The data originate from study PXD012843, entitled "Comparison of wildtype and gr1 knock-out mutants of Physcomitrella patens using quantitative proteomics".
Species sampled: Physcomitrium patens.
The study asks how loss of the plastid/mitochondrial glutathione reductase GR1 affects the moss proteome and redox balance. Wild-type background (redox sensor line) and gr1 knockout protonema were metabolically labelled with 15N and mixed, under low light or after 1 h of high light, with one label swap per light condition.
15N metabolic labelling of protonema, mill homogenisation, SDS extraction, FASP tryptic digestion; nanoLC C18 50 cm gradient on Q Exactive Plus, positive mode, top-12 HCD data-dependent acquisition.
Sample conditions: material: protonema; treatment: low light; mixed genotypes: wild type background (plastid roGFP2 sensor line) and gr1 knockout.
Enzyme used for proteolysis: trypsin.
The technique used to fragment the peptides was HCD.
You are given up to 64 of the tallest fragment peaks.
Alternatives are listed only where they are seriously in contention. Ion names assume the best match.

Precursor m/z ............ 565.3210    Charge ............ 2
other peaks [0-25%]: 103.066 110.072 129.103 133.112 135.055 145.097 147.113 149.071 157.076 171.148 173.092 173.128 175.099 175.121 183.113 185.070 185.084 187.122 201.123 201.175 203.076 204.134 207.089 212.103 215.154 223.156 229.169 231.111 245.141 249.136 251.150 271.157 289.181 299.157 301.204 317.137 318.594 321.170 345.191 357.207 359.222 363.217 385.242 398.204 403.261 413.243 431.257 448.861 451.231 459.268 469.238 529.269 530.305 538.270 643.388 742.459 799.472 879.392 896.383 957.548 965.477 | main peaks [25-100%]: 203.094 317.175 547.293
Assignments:
y1+ +R	175.121
y5+	459.268
y6+ +A	530.305
y7+ +I	643.388
y8+ +V	742.459
y9+ +G	799.472
y11+ +GT	957.548
b2+ +AT	173.092
y8-NH3++	363.217
b3-H2O+	212.103
b6-H2O+	469.238
a2+	145.097
Plausible peptides:
1. ATGTGVIAGGAVR (high)
PTMs: none
Elemental formula: C47H84N16O16
Calculated mass: 1128.6251 Da
Bonds covered: 7 of 12
Observed mass: 1128.627 Da
Peptide ends: one end was not made by the enzyme
Order taken from the database: A1-T2, G3-T4, G9-V12